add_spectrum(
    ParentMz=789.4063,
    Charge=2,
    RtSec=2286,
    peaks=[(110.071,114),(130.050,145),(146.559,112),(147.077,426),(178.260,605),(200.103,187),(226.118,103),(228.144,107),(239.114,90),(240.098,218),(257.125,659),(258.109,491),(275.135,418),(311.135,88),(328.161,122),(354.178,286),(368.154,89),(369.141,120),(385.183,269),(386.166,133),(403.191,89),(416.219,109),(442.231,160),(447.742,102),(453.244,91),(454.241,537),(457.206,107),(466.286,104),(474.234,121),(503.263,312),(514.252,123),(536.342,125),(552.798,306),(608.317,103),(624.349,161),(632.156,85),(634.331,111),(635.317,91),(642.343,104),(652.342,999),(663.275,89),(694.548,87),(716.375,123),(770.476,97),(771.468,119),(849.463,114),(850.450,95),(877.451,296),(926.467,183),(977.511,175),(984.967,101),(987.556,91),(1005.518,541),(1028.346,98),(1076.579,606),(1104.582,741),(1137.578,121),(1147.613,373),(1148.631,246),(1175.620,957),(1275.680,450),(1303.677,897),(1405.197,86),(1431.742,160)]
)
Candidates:
* RAPEPTPQQVAQQQ (firm, 99%)
Monoisotopic mass: 1576.7958 Da
Precursor error: +1.4 ppm
Explained intensity: 69%
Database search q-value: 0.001
From protein: Chromodomain-helicase-DNA-binding protein 4 (CHD4, Q14839)
Location: 1899-1912
Measured neutral mass: 1576.798 Da
Fragment assignments: y1 = 147.077; y2 = 275.135; y3 = 403.191; y4 = 474.234; y8 = 926.467; b2 = 228.144; b4 = 454.241; b6 = 652.342; b8 = 877.451; b9 = 1005.518; b9²⁺ = 503.263; b10 = 1104.582; b10²⁺ = 552.798; b11 = 1175.620; b12 = 1303.677; b13 = 1431.742; b13²⁺ = 716.375; y1-NH3 = 130.050; y2-H2O = 257.125; y2-NH3 = 258.109; y3-H2O = 385.183; y3-NH3 = 386.166; y4-NH3 = 457.206; b6-H2O = 634.331; b6-NH3 = 635.317; a6 = 624.349; a8 = 849.463; a12 = 1275.680; int(AQ) = 200.103; int(PQ) = 226.118; int(AQQ) = 328.161; int(PQQ) = 354.178; int(PQQV) = 453.244

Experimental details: Derived from Homo sapiens. Recorded for this sample: clinical group: acute myeloid leukemia; extract: HLA-bound peptides (immunoprecipitation). Sample preparation did not include digestion with a protease. Fragmentation method: HCD.